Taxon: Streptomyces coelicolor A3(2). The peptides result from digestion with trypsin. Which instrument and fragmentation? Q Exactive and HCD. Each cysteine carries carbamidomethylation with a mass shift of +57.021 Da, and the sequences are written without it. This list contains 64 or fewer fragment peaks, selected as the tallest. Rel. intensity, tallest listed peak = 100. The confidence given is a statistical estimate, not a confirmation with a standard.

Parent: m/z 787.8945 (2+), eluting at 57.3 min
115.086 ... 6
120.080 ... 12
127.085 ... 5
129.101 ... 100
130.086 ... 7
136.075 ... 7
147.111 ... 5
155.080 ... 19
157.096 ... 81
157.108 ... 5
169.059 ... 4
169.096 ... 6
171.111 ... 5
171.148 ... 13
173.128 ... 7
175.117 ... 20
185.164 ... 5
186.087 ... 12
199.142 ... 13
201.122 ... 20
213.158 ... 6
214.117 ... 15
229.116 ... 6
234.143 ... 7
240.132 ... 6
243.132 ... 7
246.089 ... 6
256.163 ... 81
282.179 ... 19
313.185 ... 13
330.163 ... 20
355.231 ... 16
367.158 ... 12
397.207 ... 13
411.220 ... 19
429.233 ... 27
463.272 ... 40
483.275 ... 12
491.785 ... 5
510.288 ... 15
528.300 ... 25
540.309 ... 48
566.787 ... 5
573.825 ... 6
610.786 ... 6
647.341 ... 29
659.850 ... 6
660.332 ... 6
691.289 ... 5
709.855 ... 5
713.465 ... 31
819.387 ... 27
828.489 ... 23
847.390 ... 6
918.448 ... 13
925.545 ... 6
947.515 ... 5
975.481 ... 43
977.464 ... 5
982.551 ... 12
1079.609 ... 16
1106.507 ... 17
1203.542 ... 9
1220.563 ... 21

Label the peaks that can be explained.
a1	129.101
b2	256.163
b1	157.096
y10	975.481
y6	647.341
y8	819.387
y12	1220.563
y11	1106.507
b3	355.231
internal-VN	214.117
y9	918.448
internal-VVN	313.185
internal-VV-CO	171.148
internal-VV	199.142
y12-NH3	1203.542
y2	234.143
y1-NH3	130.086
y12^2	610.786
internal-NM	246.089
y1	147.111
y14^2	709.855

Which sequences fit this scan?
[Carbamyl]-IVVNMGVGDAARDSK
Confidence in the match: probable, 85%
Also possible: something unlisted - unlikely, 15%

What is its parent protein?
Large ribosomal subunit protein uL5 (rplE, Q9L0C8), residues 39 to 53.

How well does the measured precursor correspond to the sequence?
Calculation gives m/z 787.9014, hence an error of -8.8 ppm.

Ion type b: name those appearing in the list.
b1, b2 and b3.

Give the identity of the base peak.
What appears at m/z 129.101 is a1, namely the first residue (I), charge 1+, minus CO.